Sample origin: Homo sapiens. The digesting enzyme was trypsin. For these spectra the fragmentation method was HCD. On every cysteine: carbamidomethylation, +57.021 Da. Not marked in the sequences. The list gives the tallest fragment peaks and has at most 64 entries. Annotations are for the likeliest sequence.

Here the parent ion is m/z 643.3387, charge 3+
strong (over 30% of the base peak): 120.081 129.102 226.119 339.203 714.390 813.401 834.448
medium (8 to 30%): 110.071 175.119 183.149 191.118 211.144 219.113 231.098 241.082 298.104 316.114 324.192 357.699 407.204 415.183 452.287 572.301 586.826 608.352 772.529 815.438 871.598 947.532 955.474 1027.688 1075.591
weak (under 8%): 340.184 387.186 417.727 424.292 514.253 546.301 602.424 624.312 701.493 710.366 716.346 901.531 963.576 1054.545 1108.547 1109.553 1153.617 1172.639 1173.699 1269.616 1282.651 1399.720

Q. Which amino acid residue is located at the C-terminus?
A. R = arginine.

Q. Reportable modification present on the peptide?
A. The answer is no.

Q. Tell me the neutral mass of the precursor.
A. 1926.994 Da, obtained as 3 × (m/z − 1.00728).

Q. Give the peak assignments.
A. 175.119: y1; 716.346: y6; 813.401: y7; 407.204: y7^2; 955.474: y9; 1054.545: y10; 1153.617: y11; 1282.651: y12; 219.113: b2; 191.118: a2; 226.119: int(APG); 339.203: int(VAAP); 110.071: imm H; 120.081: imm F

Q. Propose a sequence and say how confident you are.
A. AFQSVLEVVAAPGSPYHR 99%